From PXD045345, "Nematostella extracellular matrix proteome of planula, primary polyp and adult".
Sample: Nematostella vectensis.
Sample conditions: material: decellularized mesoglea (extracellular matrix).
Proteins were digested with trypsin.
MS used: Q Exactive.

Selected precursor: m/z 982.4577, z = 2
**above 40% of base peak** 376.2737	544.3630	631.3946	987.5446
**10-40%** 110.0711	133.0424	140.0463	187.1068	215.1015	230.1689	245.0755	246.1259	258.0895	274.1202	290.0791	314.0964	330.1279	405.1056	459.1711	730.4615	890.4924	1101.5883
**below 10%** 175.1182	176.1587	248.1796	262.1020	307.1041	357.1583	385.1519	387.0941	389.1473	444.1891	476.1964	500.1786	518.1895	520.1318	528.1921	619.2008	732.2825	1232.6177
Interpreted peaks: 133.0424 is imm(C(cam)), 187.1068 is a2, 215.1015 is b2, 230.1689 is cleaved tag, 245.0755 is int(DE), 246.1259 is int(C(cam)L-CO), 258.0895 is int(PC(cam)), 274.1202 is int(C(cam)L), 290.0791 is int(EC(cam)), 330.1279 is b3, 357.1583 is int(PC(cam)V), 376.2737 is y1, 387.0941 is int(DEC(cam)-H2O), 405.1056 is int(DEC(cam)), 444.1891 is int(PC(cam)VS), 459.1711 is b4, 518.1895 is int(DEC(cam)L), 544.3630 is y3, 619.2008 is b5, 631.3946 is y4, 730.4615 is y5, 732.2825 is b6, 890.4924 is y6, 987.5446 is y7, 1101.5883 is y8, 1232.6177 is y9
Best candidate: DVDEC(cam)LMNPC(cam)VSPAK(tmt)
Reliability: secure, 99%
Precursor error: -2.2 ppm
Explained intensity: 85%
From protein: Uncharacterized protein (NEMVEDRAFT_v1g212, A7SBZ1)
Residues: 40-54
Observed mass: 1962.901 Da
Order not shown by the fragments: D1-V2, P13-A14